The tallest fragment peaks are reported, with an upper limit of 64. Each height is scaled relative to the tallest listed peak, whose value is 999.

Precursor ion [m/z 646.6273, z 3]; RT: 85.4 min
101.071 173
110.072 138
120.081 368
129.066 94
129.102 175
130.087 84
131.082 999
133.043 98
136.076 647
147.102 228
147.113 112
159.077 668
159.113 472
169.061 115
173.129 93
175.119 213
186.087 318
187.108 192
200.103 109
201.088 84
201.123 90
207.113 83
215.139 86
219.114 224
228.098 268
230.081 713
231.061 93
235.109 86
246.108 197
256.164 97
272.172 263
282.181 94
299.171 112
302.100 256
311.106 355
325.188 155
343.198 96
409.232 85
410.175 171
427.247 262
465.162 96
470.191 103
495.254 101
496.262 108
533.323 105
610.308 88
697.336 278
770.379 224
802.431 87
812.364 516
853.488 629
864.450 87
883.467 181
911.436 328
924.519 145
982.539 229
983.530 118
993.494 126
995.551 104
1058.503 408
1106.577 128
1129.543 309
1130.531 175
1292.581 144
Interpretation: SASVDDAYAFVDSNSHPR
Conf.: 0.99
Modified residues: none
Monoisotopic mass: 1936.8551 Da
Error: +2.5 ppm
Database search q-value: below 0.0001
Protein match: Intraflagellar transport protein 121 (CHLRE_11g475000v5, A8JFR3)
Position in protein: 671-688
Order not fixed by the main ion series: S1-A2, V4-Y8
Fragment annotation: 175.119: y(1), 272.172: y(2), 409.232: y(3), 496.262: y(4), 610.308: y(5), 697.336: y(6), 812.364: y(7), 911.436: y(8), 1058.503: y(9), 1129.543: y(10), 159.077: b(2), 246.108: b(3), 228.098: b(3)-H2O, 131.082: a(2), 159.113: internal SV-CO, 187.108: internal SV, 207.113: internal AY-CO, 219.114: internal AF, 231.061: internal DD, 235.109: internal AY, 302.100: internal DDA, 465.162: internal DDAY, 110.072: imm(H), 120.081: imm(F), 136.076: imm(Y)

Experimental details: The sample comes from Chlamydomonas reinhardtii. Sample details: strain: 21gr (CC-1690, mt+); genotype: wild type; material: cilia. The protease used was trypsin. Measured on Q Exactive HF (HCD).